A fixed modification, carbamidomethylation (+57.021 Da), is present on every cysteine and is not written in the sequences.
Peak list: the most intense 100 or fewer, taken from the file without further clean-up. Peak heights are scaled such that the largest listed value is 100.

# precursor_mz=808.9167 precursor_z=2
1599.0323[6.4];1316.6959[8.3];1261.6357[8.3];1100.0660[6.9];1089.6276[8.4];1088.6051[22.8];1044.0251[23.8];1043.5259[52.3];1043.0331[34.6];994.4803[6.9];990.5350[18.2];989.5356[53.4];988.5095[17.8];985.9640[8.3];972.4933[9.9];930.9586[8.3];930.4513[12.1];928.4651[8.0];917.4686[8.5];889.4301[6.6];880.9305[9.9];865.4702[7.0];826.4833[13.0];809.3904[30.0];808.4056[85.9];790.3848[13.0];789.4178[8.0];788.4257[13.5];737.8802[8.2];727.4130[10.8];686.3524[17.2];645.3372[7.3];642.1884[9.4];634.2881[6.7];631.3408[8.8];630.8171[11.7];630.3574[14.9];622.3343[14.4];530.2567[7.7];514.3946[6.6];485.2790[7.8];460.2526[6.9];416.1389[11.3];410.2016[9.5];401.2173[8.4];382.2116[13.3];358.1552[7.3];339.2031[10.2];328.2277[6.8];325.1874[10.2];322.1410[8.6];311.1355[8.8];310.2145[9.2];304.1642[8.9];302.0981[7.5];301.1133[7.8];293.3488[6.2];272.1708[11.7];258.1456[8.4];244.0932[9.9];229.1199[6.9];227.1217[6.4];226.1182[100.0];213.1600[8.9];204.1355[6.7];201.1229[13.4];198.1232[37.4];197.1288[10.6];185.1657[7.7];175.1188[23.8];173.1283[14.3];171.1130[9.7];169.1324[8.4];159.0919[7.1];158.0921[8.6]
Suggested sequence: NGEDIVYVLEVNPR - 99%
PTMs: none | Mass error: -1.1 ppm | Cleavages seen: 9 of 13 | Organism: Cupriavidus metallidurans | Observed mass: 1615.819 Da
Annotation:
m/z 989.5356: y8
m/z 175.1188: y1
m/z 1088.6051: y9
m/z 990.5350: y8 iso1
m/z 826.4833: y7
m/z 272.1708: y2
m/z 416.1389: b4
m/z 727.4130: y6
m/z 158.0921: y1-NH3
m/z 1316.6959: y11
m/z 301.1133: b3
m/z 485.2790: y4

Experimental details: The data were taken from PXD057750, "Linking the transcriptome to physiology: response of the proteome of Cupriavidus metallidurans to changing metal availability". The origin of the sample is Cupriavidus metallidurans CH34. Sample conditions: medium: Tris-buffered mineral salt medium with sodium gluconate. The proteins underwent trypsin digestion. These are HCD spectra acquired on Orbitrap Exploris 480.